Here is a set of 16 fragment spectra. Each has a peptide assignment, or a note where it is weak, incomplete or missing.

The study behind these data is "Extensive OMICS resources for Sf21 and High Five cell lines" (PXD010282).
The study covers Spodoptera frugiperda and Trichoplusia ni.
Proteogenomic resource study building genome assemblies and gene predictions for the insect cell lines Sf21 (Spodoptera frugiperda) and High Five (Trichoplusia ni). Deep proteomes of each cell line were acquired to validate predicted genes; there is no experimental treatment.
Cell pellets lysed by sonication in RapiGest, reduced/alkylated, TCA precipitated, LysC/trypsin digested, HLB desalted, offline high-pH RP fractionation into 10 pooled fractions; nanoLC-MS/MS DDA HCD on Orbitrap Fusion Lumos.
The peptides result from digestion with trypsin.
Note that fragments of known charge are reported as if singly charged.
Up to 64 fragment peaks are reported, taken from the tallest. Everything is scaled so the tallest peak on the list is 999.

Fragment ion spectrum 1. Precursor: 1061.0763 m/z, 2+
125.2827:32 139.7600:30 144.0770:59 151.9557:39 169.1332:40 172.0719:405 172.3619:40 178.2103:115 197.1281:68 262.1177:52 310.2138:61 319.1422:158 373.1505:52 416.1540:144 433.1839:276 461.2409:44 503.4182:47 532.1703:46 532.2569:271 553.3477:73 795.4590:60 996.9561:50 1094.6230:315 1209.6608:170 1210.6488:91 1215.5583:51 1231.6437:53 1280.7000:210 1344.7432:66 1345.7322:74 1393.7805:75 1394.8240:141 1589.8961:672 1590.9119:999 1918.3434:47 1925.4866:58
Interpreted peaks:
mz,ion
553.3477,y5
1094.6230,y11
1209.6608,y12 +D
1280.7000,y13 +A
1393.7805,y14 +I
1589.8961,y16 +PV
795.4590,y16^2
172.0719,b1 +(carb)-Q
319.1422,b2 +F
433.1839,b3 +N
532.2569,b4 +V
416.1540,b3-17
144.0770,a1
169.1332,VP-28 internal
197.1281,VP internal
262.1177,FN internal
310.2138,PVI internal
1590.9119,y16 isotope
What it could be:
- (carb)-QFNVPVIADGGIQSVGHIVK, 40%

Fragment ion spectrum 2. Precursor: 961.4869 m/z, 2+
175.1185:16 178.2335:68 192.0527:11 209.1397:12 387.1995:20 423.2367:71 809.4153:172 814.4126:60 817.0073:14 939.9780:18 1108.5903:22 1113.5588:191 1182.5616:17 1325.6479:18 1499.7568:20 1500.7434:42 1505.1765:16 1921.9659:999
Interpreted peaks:
mz,ion
175.1185,y1 +R
423.2367,y3 +FT
814.4126,y6 +YID
1113.5588,y9 +ALD
1325.6479,y11 +PN(deam)
387.1995,b3 +TER
809.4153,b7
1499.7568,b13
1921.9659,p
What it could be:
- TERPIPN(deam)ALDYIDFTR, 90%
Elemental formula: C86H132N22O28
Mass error: +0.6 ppm

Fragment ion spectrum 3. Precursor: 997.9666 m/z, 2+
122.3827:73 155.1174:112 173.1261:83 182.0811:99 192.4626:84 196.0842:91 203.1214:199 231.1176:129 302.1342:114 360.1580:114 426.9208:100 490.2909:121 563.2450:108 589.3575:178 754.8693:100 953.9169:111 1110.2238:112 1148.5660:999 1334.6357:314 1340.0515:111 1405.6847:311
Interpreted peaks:
mz,ion
490.2909,y4
589.3575,y5 +V
1148.5660,y10
1334.6357,y11 +W
1405.6847,y12 +A
231.1176,b2 +VM
360.1580,b3 +E
203.1214,a2
302.1342,TEA internal
What it could be:
- VMETEAWN(deam)DLTDVELTK, 80%

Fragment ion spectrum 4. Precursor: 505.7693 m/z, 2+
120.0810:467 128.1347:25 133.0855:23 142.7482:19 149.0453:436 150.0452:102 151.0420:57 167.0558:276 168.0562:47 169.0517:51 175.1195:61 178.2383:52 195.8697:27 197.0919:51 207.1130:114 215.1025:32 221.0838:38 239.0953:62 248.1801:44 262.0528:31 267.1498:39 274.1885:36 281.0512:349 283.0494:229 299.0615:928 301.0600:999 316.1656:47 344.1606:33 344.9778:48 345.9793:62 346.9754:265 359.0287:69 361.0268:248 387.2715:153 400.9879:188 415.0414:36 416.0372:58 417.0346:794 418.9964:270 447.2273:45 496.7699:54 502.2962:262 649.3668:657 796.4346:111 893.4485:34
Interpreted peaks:
mz,ion
175.1195,y1 +R
274.1885,y2 +V
387.2715,y3 +L
502.2962,y4 +D
649.3668,y5 +F
796.4346,y6 +F
215.1025,b2 +DV
197.0919,b2-18
344.1606,b3-18
120.0810,immonium F
What it could be:
- DVFFDLVR, 99%
Elemental formula: C48H71N11O13
Mass error: +0.8 ppm
Termini: one end was not made by the enzyme

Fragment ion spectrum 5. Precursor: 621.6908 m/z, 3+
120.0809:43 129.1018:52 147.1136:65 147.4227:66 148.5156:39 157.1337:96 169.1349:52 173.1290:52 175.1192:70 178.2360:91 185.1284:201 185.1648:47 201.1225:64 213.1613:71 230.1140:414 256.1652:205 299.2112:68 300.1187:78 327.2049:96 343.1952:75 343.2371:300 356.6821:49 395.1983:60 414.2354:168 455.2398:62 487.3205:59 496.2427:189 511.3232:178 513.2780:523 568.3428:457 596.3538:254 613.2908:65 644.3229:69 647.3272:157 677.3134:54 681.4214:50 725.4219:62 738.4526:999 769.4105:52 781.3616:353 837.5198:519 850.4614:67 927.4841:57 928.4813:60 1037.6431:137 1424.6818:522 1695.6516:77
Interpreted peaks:
mz,ion
147.1136,y1 +K
343.2371,y3 +PV
511.3232,y5 +PA
256.1652,y5^2
568.3428,y6 +G
681.4214,y7 +I
738.4526,y8 +G
837.5198,y9 +V
1037.6431,y11 +TV
725.4219,y15^2
230.1140,b2 +TQ
343.1952,b3 +I
414.2354,b4 +A
927.4841,b9
129.1018,y1-18
157.1337,IA-28 internal
173.1290,SI-28 internal
185.1284,IA internal
201.1225,SI internal
300.1187,PN(deam)S internal
327.2049,VGIG internal
928.4813,b9 isotope
What it could be:
- TQIAPN(deam)SITVVGIGPAPVK, 90%
Elemental formula: C84H143N21O26
Mass error: -0.4 ppm
Protein: peptidyl-tRNA hydrolase (LOC113502996, A0A7E5WIN9)
Species: Trichoplusia ni

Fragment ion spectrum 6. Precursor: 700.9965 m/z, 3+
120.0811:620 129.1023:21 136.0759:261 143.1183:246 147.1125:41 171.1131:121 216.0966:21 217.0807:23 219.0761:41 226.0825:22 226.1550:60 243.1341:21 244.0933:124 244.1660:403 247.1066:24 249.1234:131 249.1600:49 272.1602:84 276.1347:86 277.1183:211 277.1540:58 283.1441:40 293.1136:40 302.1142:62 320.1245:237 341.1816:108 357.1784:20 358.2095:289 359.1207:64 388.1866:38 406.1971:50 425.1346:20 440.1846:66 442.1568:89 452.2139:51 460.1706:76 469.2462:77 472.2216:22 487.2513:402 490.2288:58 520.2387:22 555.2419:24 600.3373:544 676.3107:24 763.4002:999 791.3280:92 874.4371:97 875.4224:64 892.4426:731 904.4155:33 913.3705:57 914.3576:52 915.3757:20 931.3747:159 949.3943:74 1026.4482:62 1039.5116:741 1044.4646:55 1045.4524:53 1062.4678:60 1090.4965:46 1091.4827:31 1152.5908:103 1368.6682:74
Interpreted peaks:
mz,ion
147.1125,y1 +K
244.1660,y2 +P
358.2095,y3 +N
487.2513,y4 +E
600.3373,y5 +L
763.4002,y6 +Y
892.4426,y7 +E
1039.5116,y8 +F
1152.5908,y9 +L
1368.6682,y11 +DT
171.1131,b2 +GI
272.1602,b3 +T
490.2288,b4 +W(diox)
949.3943,b8
1062.4678,b9 +L
129.1023,y1-18
226.1550,y2-18
341.1816,y3-17
469.2462,y4-18
874.4371,y7-18
875.4224,y7-17
472.2216,b4-18
931.3747,b8-18
1044.4646,b9-18
1045.4524,b9-17
143.1183,a2
216.0966,NE-28 internal
217.0807,DT internal
226.0825,NE-18 internal
243.1341,LE internal
244.0933,NE internal
249.1234,FE-28 internal
249.1600,YL-28 internal
277.1183,FE internal
277.1540,YL internal
293.1136,EY internal
302.1142,TW(diox)-18 internal
320.1245,TW(diox) internal
357.1784,LEN internal
359.1207,NED internal
388.1866,EYL-18 internal
406.1971,EYL internal
440.1846,FEY internal
460.1706,NEDT internal
520.2387,YLEN internal
120.0811,immonium F
136.0759,immonium Y
What it could be:
- GITW(diox)NEDTLFEYLENPK, 90%
Elemental formula: C95H137N21O33
Mass error: -0.5 ppm
Protein: Cytochrome c (LOC113492628, A0A7E5VCH5)
Species: Trichoplusia ni

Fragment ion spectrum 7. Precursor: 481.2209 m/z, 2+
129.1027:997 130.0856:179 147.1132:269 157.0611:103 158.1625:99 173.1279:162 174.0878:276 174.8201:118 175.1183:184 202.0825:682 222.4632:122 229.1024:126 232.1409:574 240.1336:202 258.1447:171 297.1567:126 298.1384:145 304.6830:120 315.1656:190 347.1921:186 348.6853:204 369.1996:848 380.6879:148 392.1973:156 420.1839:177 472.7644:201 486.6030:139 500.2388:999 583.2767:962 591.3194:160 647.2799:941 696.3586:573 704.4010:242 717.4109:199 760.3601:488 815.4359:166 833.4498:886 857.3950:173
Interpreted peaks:
mz,ion
175.1183,y1 +R
232.1409,y2 +G
369.1996,y3 +H
500.2388,y4 +M
647.2799,y5 +M(ox)
760.3601,y6 +L
380.6879,y6^2
202.0825,b2 +NS
315.1656,b3 +L
583.2767,y5-64
696.3586,y6-64
348.6853,y6-64^2
297.1567,b3-18
298.1384,b3-17
174.0878,a2
What it could be:
- NSLM(ox)MHGR, 95%
Elemental formula: C37H64N14O12S2
Mass error: +0.3 ppm
Termini: one end was not made by the enzyme

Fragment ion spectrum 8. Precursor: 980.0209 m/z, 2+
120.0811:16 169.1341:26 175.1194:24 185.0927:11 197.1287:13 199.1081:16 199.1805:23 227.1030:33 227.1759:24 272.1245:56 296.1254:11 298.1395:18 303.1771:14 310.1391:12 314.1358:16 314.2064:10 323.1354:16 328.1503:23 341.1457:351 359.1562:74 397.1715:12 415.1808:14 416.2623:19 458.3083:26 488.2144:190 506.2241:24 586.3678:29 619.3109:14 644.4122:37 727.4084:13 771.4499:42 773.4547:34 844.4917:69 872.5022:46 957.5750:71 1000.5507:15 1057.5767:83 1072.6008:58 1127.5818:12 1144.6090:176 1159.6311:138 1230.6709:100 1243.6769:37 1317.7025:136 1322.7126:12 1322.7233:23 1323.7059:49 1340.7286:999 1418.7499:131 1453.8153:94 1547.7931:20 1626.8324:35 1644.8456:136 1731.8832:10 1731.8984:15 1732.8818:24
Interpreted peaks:
mz,ion
175.1194,y1 +R
303.1771,y2 +Q
416.2623,y3 +L
586.3678,y5 +GL
771.4499,y7 +GQ
872.5022,y8 +T
1000.5507,y9 +Q
1057.5767,y10 +G
1144.6090,y11 +S
1243.6769,y12 +V
1340.7286,y13 +P
1453.8153,y14 +L
727.4084,y14^2
272.1245,b2 +(carb)-DL
359.1562,b3 +S
506.2241,b4 +F
619.3109,b5 +L
1127.5818,y11-17
1322.7126,y13-18
1323.7059,y13-17
341.1457,b3-18
488.2144,b4-18
169.1341,PV-28 internal
197.1287,PV internal
199.1805,LL-28 internal
227.1759,LL internal
120.0811,immonium F
What it could be:
- (carb)-DLSFLPVSGQTGQGLLQR, 85%
Elemental formula: C85H139N25O28
Mass error: +2.6 ppm

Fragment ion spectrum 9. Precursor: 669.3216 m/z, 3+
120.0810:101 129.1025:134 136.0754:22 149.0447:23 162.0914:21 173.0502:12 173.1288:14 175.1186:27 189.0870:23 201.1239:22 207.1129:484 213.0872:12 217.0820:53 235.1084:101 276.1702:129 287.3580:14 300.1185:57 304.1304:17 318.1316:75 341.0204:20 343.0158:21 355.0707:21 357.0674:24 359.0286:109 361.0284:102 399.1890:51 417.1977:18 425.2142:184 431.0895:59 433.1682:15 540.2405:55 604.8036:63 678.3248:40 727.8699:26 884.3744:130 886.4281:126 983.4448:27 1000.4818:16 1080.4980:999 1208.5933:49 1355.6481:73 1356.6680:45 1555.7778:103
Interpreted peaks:
mz,ion
175.1186,y1 +R
425.2142,y3 +SY
540.2405,y4 +N(deam)
884.3744,y7 +SQE
983.4448,y8 +V
1080.4980,y9 +P
1208.5933,y10 +K
604.8036,y10^2
1355.6481,y11 +F
727.8699,y12^2 +V
1555.7778,y13 +T
886.4281,y15^2 +SE
235.1084,b2 +SF
304.1304,b3-18
433.1682,b4-18
207.1129,a2
173.1288,TV-28 internal
189.0870,SE-28 internal
201.1239,TV internal
217.0820,SE internal
276.1702,FK internal
300.1185,SET-18 internal
318.1316,SET internal
417.1977,SETV internal
120.0810,immonium F
136.0754,immonium Y
What it could be:
- SFSETVFKPVSQEN(deam)SYR, 99%
Elemental formula: C89H132N22O31
Mass error: +0.0 ppm
Protein: F-actin monooxygenase (LOC113503945, A0A7E5WP12)
Species: Trichoplusia ni

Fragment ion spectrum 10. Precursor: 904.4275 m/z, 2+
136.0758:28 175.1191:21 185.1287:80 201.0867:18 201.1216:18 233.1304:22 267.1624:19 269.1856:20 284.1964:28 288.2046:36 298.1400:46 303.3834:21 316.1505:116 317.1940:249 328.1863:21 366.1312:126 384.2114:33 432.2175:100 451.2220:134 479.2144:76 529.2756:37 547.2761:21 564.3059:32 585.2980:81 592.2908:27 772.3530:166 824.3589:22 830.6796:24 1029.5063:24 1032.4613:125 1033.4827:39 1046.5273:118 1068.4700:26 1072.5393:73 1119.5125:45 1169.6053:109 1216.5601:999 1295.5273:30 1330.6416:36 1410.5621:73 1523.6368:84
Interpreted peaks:
mz,ion
175.1191,y1 +R
317.1940,y3 +AA
432.2175,y4 +N(deam)
772.3530,y7 +PNE
1032.4613,y9 +PY
1119.5125,y10 +S
1216.5601,y11 +P
201.1216,b2 +LS
316.1505,b3 +D
479.2144,b4 +Y
592.2908,b5 +L
298.1400,b3-18
451.2220,a4
564.3059,a5
366.1312,SDY internal
136.0758,immonium Y
What it could be:
- LSDYLPSPYPNEN(deam)AAR, 98%
Elemental formula: C80H118N20O28
Mass error: -1.1 ppm

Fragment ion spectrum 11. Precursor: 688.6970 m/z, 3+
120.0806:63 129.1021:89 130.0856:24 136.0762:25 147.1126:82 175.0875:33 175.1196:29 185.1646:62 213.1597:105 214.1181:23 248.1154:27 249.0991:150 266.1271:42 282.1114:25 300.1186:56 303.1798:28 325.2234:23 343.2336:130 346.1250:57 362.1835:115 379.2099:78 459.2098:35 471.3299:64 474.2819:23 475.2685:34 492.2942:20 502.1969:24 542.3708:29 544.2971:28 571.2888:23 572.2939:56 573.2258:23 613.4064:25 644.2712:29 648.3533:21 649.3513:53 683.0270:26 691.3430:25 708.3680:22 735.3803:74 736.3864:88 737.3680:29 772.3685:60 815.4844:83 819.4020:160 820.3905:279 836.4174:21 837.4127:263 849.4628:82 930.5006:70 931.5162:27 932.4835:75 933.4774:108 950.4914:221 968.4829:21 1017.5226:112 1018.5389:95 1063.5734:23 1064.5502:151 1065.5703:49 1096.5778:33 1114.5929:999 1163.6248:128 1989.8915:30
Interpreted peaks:
mz,ion
147.1126,y1 +K
343.2336,y3 +PV
471.3299,y4 +K
542.3708,y5 +A
613.4064,y6 +A
815.4844,y7 +W(ox)
930.5006,y8 +D
1017.5226,y9 +S
1114.5929,y10 +P
266.1271,b2 +QH
379.2099,b3 +L
492.2942,b4 +L
708.3680,b6 +SE
837.4127,b7 +E
950.4914,b8 +L
129.1021,y1-18
130.0856,y1-17
325.2234,y3-18
1096.5778,y10-18
248.1154,b2-18
249.0991,b2-17
362.1835,b3-17
474.2819,b4-18
475.2685,b4-17
691.3430,b6-17
819.4020,b7-18
820.3905,b7-17
932.4835,b8-18
933.4774,b8-17
683.0270,p-17^3
282.1114,PSD-18 internal
300.1186,PSD internal
346.1250,SEE internal
459.2098,LSEE internal
502.1969,PSDW(ox) internal
644.2712,PSDW(ox)AA internal
What it could be:
- QHLLSEELPSDW(ox)AAKPVK, 90%
Elemental formula: C93H146N24O29
Mass error: +0.2 ppm
Protein: Protein disulfide-isomerase (LOC113501048, A0A7E5WAY7)
Species: Trichoplusia ni

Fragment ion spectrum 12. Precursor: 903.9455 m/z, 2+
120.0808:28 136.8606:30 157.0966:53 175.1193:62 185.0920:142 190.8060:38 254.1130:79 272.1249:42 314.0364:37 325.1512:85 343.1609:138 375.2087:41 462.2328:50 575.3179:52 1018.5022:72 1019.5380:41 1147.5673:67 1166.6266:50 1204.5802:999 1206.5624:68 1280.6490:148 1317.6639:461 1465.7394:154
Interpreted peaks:
mz,ion
175.1193,y1 +R
1147.5673,y10
1204.5802,y11 +G
1317.6639,y12 +L
185.0920,b2 +SP
272.1249,b3 +S
343.1609,b4 +A
254.1130,b3-18
325.1512,b4-18
157.0966,a2
120.0808,immonium F
What it could be:
- SPSAFLGENSSLVN(deam)LDR, 50%
- SPSAFLGEN(deam)SSLVNLDR, 40%

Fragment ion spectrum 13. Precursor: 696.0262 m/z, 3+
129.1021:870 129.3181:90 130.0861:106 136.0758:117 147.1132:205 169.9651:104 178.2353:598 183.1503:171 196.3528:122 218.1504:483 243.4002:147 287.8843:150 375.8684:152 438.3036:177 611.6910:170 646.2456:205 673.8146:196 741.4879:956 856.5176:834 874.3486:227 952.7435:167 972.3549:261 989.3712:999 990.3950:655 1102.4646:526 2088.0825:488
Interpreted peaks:
mz,ion
147.1132,y1 +K
218.1504,y2 +A
741.4879,y7
856.5176,y8 +D
646.2456,b5
874.3486,b7 +ID
989.3712,b8 +D
1102.4646,b9 +L
129.1021,y1-18
130.0861,y1-17
972.3549,b8-17
What it could be:
- (carb)-DRDDTIDDLKDPISLIAK, 30%

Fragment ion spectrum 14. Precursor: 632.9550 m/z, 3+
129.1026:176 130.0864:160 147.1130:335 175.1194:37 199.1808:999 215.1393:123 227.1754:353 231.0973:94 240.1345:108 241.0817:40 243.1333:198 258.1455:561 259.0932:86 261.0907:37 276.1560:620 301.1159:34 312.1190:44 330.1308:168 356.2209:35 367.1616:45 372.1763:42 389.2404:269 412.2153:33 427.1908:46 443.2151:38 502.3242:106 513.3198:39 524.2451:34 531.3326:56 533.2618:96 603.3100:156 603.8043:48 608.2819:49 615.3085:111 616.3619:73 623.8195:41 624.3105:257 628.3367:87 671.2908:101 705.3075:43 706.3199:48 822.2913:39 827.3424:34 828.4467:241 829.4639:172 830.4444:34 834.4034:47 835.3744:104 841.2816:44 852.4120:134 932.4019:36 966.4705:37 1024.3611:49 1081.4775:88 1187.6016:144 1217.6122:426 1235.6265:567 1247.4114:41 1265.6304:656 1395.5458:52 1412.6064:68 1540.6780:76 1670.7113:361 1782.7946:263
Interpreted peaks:
mz,ion
147.1130,y1 +K
276.1560,y2 +E
389.2404,y3 +I
502.3242,y4 +L
616.3619,y5 +N
828.4467,y7 +PD
1081.4775,y9 +ND(al)
671.2908,y11^2 +ME
1412.6064,y12 +A
227.1754,b2 +IL
356.2209,b3 +E
1395.5458,b12
129.1026,y1-18
130.0864,y1-17
258.1455,y2-18
827.3424,y14-17^2
199.1808,a2
215.1393,LE-28 internal
231.0973,EE-28 internal
241.0817,EE-18 internal
243.1333,LE internal
259.0932,EE internal
261.0907,ME internal
312.1190,EEA-18 internal
330.1308,EEA internal
372.1763,LEE internal
443.2151,LEEA internal
What it could be:
- ILEEAMENDPDNLIEK plus an aluminium ion in place of three protons (+23.958 Da), site not determined, 90%
Protein: Sterol carrier protein 2 (LOC113497353, A0A7E5VWG5)
Species: Trichoplusia ni

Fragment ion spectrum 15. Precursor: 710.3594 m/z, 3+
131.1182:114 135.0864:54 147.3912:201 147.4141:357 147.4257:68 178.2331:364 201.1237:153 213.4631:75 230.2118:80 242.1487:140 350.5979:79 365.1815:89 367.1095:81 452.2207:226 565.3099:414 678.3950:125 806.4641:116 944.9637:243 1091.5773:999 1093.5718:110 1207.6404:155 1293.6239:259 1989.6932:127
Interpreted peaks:
mz,ion
452.2207,y3 +YNR
565.3099,y4 +L
678.3950,y5 +I
806.4641,y6 +Q
1091.5773,y9 +PST
1293.6239,y11 +SD
242.1487,b2 +LQ
201.1237,TV internal
What it could be:
- LQETVQHSDPSTQILYNR, 90%
Elemental formula: C91H145N27O32
Mass error: +0.7 ppm
Termini: one end was not made by the enzyme

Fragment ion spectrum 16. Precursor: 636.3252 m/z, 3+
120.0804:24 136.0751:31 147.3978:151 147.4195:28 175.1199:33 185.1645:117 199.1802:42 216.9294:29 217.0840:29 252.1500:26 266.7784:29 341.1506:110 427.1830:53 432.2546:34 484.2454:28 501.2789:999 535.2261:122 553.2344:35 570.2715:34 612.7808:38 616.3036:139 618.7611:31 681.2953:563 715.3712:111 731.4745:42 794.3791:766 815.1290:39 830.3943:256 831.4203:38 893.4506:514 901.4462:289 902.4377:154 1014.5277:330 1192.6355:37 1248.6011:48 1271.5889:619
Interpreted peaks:
mz,ion
175.1199,y1 +R
501.2789,y5
616.3036,y6 +D
715.3712,y7 +V
830.3943,y8 +D
901.4462,y9 +A
1014.5277,y10 +I
553.2344,b5
681.2953,b6 +Q
341.1506,b6^2
794.3791,b7 +L
893.4506,b8 +V
484.2454,y5-17
535.2261,b5-18
427.1830,DVDP internal
What it could be:
- (carb)-DHASVQLVIADVDPATGR, 85%
Elemental formula: C80H131N25O29
Mass error: -0.4 ppm